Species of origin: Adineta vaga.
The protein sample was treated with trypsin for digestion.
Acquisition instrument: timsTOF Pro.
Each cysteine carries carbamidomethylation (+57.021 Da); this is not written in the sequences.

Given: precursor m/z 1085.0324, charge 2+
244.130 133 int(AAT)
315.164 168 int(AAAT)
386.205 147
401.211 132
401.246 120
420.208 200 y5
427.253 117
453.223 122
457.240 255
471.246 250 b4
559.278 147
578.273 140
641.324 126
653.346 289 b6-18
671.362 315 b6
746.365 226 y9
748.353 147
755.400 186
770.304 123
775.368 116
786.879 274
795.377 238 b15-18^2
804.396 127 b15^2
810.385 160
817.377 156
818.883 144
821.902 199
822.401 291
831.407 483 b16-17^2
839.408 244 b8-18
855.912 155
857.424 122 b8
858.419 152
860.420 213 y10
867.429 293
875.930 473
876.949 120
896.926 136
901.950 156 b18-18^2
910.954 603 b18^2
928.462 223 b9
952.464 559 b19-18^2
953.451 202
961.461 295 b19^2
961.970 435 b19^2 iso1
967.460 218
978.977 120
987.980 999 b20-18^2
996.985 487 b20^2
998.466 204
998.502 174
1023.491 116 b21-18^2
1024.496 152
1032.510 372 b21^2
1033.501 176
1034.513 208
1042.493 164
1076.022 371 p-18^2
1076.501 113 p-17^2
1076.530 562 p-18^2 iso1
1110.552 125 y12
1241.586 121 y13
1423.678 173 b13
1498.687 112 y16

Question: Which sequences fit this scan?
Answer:
1. ELLDSLGEAMIHNPSAAATAAS [firm]